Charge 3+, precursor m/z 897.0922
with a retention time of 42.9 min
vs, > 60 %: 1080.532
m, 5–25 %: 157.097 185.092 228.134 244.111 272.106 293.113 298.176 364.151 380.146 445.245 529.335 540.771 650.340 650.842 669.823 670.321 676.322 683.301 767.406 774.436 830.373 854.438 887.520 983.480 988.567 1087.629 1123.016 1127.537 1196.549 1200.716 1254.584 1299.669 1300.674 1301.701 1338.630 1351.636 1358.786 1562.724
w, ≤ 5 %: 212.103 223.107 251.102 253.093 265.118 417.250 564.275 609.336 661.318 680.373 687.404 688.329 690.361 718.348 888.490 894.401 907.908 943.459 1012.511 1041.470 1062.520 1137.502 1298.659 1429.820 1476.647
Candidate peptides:
* SPLFSETIHDPNPC[Propionamide]PESSASFLSR | 90%
PTMs: propionamide on C14
Theoretical neutral mass: 2688.2490 Da
Precursor mass error: +2.2 ppm
Matched intensity: 61%
Bond coverage: 15 of 23
Source protein: Multidrug resistance-associated protein 1 (ABCC1, P33527)
Location: 195-218
Measured neutral mass: 2688.255 Da
Residues whose order the peaks leave open: S1-P2, S5-E6, T7-I8, P11-N12, S20-R24
Peak assignments: 1080.532 y10, 1338.630 b12, 1351.636 y12, 244.111 int PC[Propionamide]-CO, 1562.724 y14, 854.438 y8, 298.176 b3, 1127.537 b10, 272.106 int PC[Propionamide], 185.092 b2, 157.097 a2, 364.151 int FSE, 676.322 y12^2, 1254.584 y11, 983.480 y9, 540.771 y10^2, 445.245 b4, 1123.016 y20^2, 670.321 b12^2 isotope, 767.406 y7, 1196.549 y21^2, 669.823 b12^2, 830.373 y15-H2O^2, 253.093 int HD, 680.373 y6, 1012.511 b9, 1062.520 y10-H2O, 564.275 b10^2, 609.336 y5, 417.250 a4, 212.103 int PN, 661.318 b6, 718.348 b13^2, 907.908 y16^2

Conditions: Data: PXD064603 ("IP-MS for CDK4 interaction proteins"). The analysed material came from Homo sapiens. Sample conditions: strain: HEK-293T; material: cells; genotype: Flag-CDK4 overexpression; treatment: anti-Flag immunoprecipitation; time: 48 h after transfection; extract: Flag M2-agarose pull-down, SDS-PAGE. Enzyme used for proteolysis: trypsin. Acquisition: HCD on Orbitrap Fusion Lumos.